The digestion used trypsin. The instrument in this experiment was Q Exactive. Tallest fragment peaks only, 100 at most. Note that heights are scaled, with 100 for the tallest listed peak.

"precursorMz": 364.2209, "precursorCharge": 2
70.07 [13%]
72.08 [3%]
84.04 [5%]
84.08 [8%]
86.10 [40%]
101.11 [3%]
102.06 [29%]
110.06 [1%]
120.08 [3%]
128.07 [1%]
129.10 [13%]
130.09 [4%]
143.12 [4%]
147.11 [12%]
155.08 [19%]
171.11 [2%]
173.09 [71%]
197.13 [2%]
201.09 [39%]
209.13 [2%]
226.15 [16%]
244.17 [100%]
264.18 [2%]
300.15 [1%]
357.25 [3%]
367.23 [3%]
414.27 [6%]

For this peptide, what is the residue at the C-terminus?
K, that is, lysine.

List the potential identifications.
AELGIPK
Confidence: confident
Could also be: none in contention

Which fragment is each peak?
imm P	70.07
imm E-H2O	84.04
imm K-NH3	84.08
imm L/I	86.10
imm K	101.11
imm E	102.06
y1-H2O	129.10
y1-NH3	130.09
int(LG-CO)	143.12
y1	147.11
int(LG)	171.11
a2	173.09
b2	201.09
y2-H2O	226.15
y2	244.17
y5(2+)	264.18
int(ELG)	300.15
y3	357.25
y4	414.27